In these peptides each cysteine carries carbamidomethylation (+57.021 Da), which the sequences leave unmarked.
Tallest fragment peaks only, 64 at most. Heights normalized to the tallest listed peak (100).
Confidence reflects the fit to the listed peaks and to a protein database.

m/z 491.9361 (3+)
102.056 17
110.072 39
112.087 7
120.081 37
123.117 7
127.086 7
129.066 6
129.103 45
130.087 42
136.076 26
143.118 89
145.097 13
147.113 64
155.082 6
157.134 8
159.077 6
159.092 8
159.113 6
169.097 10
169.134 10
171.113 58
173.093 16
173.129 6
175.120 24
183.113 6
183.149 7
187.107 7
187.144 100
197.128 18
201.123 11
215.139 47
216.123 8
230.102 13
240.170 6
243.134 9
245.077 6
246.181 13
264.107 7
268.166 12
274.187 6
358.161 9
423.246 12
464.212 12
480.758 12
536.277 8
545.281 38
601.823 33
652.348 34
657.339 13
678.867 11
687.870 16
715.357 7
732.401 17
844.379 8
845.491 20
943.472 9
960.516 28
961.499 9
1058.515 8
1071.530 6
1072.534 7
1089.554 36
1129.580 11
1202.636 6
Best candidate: VATLEDLSRENVK
Chance of being right: 99%
Close rivals: none close
Modifications: none | Precursor error: +2.0 ppm | Measured neutral mass: 1472.786 Da | Order taken from the database: S8-N11
Peak identities: 102.056 = imm E, 112.087 = imm R-NH3, 129.103 = y1-H2O, 130.087 = y1-NH3, 143.118 = a2, 145.097 = AT-CO internal, 147.113 = y1, 155.082 = AT-H2O internal, 171.113 = b2, 173.093 = AT internal, 173.129 = LS-CO internal, 183.113 = LS-H2O internal, 187.144 = TL-CO internal, 197.128 = TL-H2O internal, 201.123 = LS internal, 215.139 = TL internal, 243.134 = LE internal, 245.077 = ED internal, 246.181 = y2, 358.161 = LED internal, 423.246 = y7²⁺, 480.758 = y8²⁺, 536.277 = y9-H2O²⁺, 545.281 = y9²⁺, 601.823 = y10²⁺, 652.348 = y11²⁺, 678.867 = y12-H2O²⁺, 687.870 = y12²⁺, 732.401 = y6, 845.491 = y7, 960.516 = y8, 1072.534 = y9-NH3, 1089.554 = y9, 1202.636 = y10

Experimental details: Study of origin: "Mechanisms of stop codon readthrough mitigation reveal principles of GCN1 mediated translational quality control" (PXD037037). The study's record names Caenorhabditis elegans and Homo sapiens. Peptides were produced with trypsin as the protease. Measured on Q Exactive HF (HCD).